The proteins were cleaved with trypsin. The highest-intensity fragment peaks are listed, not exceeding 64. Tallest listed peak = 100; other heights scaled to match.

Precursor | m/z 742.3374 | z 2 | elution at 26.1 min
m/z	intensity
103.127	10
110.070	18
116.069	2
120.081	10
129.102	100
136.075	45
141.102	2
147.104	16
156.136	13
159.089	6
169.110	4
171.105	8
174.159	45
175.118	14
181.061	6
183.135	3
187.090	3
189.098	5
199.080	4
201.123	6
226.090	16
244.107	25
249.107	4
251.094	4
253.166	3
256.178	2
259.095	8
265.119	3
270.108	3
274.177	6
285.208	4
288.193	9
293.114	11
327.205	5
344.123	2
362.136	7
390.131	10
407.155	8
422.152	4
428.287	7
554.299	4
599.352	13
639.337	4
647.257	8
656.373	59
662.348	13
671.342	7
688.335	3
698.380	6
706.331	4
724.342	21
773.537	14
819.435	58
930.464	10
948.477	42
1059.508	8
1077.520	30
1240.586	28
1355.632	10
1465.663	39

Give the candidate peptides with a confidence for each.
#1 QDYEEYGPDIVR (confidence 0.99)

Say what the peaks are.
[(136.075, "Y immonium"), (175.118, "y1"), (256.178, "y2-H2O"), (265.119, "YE-CO internal"), (270.108, "GPD internal"), (293.114, "YE internal"), (390.131, "b3-NH3"), (407.155, "b3"), (599.352, "y5"), (656.373, "y6"), (819.435, "y7"), (930.464, "y8-H2O"), (948.477, "y8"), (1059.508, "y9-H2O"), (1077.520, "y9"), (1240.586, "y10")]